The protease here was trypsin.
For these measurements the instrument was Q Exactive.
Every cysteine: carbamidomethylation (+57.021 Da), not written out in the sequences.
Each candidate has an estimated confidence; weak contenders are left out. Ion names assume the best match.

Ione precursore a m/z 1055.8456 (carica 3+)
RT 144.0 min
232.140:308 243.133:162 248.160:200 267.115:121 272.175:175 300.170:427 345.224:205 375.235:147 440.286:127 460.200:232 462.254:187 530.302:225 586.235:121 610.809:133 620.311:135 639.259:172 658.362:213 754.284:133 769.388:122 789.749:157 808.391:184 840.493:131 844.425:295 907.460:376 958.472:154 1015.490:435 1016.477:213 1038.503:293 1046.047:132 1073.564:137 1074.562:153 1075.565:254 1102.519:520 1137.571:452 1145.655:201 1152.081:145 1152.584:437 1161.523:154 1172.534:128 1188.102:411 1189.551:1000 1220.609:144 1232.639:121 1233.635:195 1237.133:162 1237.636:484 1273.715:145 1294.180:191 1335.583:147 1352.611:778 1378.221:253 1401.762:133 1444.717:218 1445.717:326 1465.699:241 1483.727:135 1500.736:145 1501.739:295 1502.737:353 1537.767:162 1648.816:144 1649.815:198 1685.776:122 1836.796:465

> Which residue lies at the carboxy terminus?
Residue: arginine (R).

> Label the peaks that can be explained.
232.140 is y2, 345.224 is y3, 530.302 is y5, 658.362 is y6, 844.425 is y8, 958.472 is y9, 1015.490 is y10, 1102.519 is y11, 1189.551 is y12, 1352.611 is y13, 1465.699 is y14, 1685.776 is y16, 808.391 is b8, 907.460 is b9, 1038.503 is b10, 1137.571 is b11, 1537.767 is b15, 769.388 is b15^2, 1172.534 is y12-NH3, 1335.583 is y13-NH3, 1220.609 is b12-H2O, 610.809 is b12-H2O^2, 243.133 is internal-LE

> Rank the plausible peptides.
1) IASGNDHLVMVTLEGYLYSSGNGEQGQLGR (99%)